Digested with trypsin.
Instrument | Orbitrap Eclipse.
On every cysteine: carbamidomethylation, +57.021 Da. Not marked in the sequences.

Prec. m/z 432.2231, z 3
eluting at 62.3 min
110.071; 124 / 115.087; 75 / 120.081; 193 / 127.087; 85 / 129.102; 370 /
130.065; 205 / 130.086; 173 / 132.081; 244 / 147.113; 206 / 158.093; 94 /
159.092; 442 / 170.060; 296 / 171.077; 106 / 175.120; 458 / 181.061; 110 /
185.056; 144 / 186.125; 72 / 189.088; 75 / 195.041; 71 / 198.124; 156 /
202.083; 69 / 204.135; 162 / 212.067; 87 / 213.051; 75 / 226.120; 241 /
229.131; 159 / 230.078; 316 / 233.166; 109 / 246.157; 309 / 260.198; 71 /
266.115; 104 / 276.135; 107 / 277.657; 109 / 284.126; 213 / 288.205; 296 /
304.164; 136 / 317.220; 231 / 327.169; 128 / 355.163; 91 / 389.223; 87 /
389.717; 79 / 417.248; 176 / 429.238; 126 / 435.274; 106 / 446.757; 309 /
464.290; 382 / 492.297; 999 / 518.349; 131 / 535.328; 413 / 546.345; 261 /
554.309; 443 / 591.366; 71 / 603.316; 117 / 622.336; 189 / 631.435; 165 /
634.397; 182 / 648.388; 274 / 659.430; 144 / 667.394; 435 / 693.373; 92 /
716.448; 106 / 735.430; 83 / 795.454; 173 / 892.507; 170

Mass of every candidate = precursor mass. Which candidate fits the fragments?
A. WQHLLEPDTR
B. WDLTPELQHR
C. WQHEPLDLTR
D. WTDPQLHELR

D

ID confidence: 99%
Fragment matches: y1 at 175.120, y4 at 554.309, imm. W at 159.092, y5 at 667.394, y7++ at 446.757, y2 at 288.205, y3 at 417.248, y6 at 795.454, y7 at 892.507, imm. H at 110.071, y4++ at 277.657, y1-NH3 at 158.093, y6-H2O++ at 389.223, y6-NH3++ at 389.717
Likely co-fragmented peptide: RLYLLGK, 2+, precursor 431.78. Ions: y1 at 147.113, y2 at 204.135, y3 at 317.220, b4 at 546.345, b5 at 659.430, b6 at 716.448